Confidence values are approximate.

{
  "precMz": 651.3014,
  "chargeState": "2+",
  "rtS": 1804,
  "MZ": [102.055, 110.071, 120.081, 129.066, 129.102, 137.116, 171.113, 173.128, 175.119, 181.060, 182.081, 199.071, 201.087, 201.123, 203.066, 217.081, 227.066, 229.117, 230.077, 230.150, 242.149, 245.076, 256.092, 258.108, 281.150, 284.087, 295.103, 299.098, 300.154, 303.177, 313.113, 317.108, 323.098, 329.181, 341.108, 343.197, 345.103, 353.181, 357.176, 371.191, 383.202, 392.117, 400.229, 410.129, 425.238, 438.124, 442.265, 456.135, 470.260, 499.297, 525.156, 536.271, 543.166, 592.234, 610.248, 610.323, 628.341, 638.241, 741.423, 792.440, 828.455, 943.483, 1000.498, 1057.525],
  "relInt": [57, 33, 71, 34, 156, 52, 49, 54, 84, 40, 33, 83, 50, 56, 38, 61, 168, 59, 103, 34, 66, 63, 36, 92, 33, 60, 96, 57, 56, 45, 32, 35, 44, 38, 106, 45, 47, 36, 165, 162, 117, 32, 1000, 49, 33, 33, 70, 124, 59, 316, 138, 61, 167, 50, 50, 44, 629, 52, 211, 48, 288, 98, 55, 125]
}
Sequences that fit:
1. EDGGDSIEVPGAR	0.99
Theoretical neutral mass: 1300.5895 Da | Matched intensity: 66% | Bonds covered: 10 of 12 | Protein: Serpin B5 (SERPINB5, P36952) | Protein positions: 328-340 | Species: Homo sapiens | Measured neutral mass: 1300.588 Da | Residues the ladder does not order: E1-D2, G11-A12
Assignments: a1 (102.055), int GA (129.066), int SI-CO (173.128), y1 (175.119), int SI (201.123), int DS (203.066), a2 (217.081), b2-H2O (227.066), int EV (229.117), int DGG (230.077), b2 (245.076), b3-H2O (284.087), y3 (303.177), int GGDS (317.108), b4-H2O (341.108), int DGGD (345.103), y4-NH3 (383.202), y4 (400.229), b5-H2O (456.135), y5 (499.297), b6-H2O (543.166), y6-H2O (610.323), y6 (628.341), y7 (741.423), y8 (828.455), y9 (943.483), y10 (1000.498), y11 (1057.525)

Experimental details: Origin (species): Homo sapiens. Fragmentation method: HCD.